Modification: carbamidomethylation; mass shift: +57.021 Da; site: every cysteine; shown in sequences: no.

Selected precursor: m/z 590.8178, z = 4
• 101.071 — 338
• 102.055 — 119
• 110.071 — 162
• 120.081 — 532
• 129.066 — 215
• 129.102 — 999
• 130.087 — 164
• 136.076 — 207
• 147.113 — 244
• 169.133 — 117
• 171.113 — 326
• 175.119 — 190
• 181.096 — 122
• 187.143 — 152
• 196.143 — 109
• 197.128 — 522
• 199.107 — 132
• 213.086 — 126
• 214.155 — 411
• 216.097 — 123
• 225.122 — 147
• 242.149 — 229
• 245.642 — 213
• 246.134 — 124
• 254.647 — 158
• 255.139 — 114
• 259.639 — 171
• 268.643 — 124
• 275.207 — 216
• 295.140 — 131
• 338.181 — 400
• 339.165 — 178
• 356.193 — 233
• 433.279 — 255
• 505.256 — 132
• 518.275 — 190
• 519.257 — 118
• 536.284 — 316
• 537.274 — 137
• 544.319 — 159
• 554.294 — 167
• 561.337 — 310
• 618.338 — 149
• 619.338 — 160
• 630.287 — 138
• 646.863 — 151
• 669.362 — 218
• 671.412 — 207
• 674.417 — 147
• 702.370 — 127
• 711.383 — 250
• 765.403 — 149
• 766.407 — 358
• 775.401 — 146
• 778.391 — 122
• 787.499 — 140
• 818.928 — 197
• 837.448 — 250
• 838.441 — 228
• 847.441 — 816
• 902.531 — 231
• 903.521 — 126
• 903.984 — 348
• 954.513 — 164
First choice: QINPTLGSQEDFKDLLQSAKK
Est. probability: 0.99
Next best: nothing close
Formula: C103H170N28O35 | Matched intensity: 64% | Backbone bonds with an ion: 15 of 20 | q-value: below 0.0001 | Species: Mus musculus | Residues whose order the peaks leave open: Q1-I2, S8-Q9, D11-K13, S18-A19
Assigned peaks:
* 129.102 = y1-H2O+
* 847.441 = y15++
* 120.081 = immonium F
* 214.155 = a2+
* 338.181 = b3-H2O+
* 766.407 = y13-H2O++
* 903.984 = y16++
* 101.071 = a1+
* 171.113 = int(LG)
* 536.284 = b5-H2O+
* 561.337 = y5+
* 433.279 = y4+
* 711.383 = y12++
* 147.113 = y1+
* 356.193 = b3+
* 902.531 = y8+
* 242.149 = b2+
* 838.441 = y15-H2O++
* 275.207 = y2+
* 818.928 = y14++
* 339.165 = b3-NH3+
* 554.294 = b5+
* 130.087 = y1-NH3+
* 954.513 = y17++
* 646.863 = y11++
* 225.122 = b2-NH3+
* 674.417 = y6+
* 787.499 = y7+
* 537.274 = b5-NH3+
* 199.107 = int(PT)
* 702.370 = y12-H2O++
* 216.097 = int(SQ)
* 181.096 = int(PT-H2O)
* 102.055 = immonium E

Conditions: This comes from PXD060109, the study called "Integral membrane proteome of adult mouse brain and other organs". Sample organism: Mus musculus. The sample: genotype: wild type; material: intestine; extract: integral membrane fraction (carbonate-extracted); time: adult. Protease used: trypsin.